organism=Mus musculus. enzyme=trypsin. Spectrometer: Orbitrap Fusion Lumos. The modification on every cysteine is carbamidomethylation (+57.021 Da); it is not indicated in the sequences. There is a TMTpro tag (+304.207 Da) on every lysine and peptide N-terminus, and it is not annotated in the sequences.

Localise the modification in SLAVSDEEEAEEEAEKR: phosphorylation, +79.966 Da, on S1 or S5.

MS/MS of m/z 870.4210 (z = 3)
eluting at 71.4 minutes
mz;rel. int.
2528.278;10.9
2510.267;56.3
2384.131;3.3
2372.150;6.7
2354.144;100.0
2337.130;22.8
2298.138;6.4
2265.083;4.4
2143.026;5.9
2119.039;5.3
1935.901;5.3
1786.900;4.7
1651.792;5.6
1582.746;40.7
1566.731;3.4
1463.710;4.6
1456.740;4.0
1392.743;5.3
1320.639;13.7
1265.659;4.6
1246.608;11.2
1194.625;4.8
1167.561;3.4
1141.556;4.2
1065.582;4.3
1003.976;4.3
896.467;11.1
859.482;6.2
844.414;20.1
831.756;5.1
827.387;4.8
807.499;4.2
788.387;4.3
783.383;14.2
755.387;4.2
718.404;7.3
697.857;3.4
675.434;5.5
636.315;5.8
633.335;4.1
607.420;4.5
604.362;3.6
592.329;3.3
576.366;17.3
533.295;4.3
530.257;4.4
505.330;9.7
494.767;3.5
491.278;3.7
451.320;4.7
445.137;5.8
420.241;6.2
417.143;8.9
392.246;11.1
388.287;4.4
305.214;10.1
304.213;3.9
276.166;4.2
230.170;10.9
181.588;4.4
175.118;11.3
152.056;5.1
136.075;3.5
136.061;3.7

b1 at 392.246, b2 at 505.330 and b3 at 576.366: consistent with S5, not with S1. The modification is located at S5, i.e. SLAVS(ph)DEEEAEEEAEKR.

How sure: very strong
What each peak is:
m/z 175.118: y1
m/z 304.213: y2^2+
m/z 305.214: cleaved tag
m/z 392.246: b1
m/z 505.330: b2
m/z 533.295: y6^2+
m/z 576.366: b3
m/z 607.420: y2
m/z 633.335: y8^2+
m/z 675.434: b4
m/z 697.857: y9^2+
m/z 807.499: y4
m/z 859.482: b6-H3PO4
m/z 1003.976: y15-H3PO4^2+
m/z 1065.582: y6
m/z 1194.625: y7
m/z 1246.608: b9-H3PO4
m/z 1265.659: y8
m/z 1935.901: y14-H3PO4